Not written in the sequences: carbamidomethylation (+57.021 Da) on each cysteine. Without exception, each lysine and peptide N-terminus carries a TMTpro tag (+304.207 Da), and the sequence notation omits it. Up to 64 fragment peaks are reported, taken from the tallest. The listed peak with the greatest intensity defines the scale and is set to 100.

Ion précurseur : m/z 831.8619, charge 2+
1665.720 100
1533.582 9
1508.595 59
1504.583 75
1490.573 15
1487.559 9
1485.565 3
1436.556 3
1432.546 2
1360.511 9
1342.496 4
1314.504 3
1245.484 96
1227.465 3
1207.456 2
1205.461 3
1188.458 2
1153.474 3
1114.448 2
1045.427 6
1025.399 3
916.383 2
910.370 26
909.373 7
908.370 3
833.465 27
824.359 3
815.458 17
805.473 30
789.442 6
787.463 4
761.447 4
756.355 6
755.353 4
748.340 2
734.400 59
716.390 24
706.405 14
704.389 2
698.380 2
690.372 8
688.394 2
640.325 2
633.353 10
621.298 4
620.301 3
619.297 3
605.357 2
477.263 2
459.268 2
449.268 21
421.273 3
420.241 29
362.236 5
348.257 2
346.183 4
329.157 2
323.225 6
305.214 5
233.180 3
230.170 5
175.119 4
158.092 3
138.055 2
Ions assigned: 175.119 = y1 +R, 346.183 = y4 +GGG, 459.268 = y5 +L, 619.297 = y6 +C, 748.340 = y7 +E, 908.370 = y8 +C, 420.241 = b1 +N[Deamidated], 477.263 = b2 +G, 640.325 = b3 +Y, 755.353 = b4 +D, 158.092 = y1-NH3, 329.157 = y4-NH3, 449.268 = a2, 305.214 = cleaved tag
Best candidate: N[Deamidated]GYDCECLGGGR (90%)
Molecular formula: C60[13C]7H104N18[15N]2O25S2; Precursor error: -0.4 ppm; Matched intensity: 11%; Protein's organism: Rattus norvegicus; Stretches of unproven order: none

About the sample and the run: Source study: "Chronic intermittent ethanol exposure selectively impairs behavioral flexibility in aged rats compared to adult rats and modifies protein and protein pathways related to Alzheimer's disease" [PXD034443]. The sample was obtained from Rattus norvegicus. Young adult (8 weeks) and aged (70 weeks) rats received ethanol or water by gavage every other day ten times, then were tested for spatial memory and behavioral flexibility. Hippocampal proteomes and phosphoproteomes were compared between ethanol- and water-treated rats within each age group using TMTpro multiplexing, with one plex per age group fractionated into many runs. The sample: material: hippocampus; time: aged (70 weeks old at start); tmt mix: ethanol gavage and water gavage rats; fraction: 5. The digesting enzyme was trypsin. The spectra were recorded on Q Exactive HF.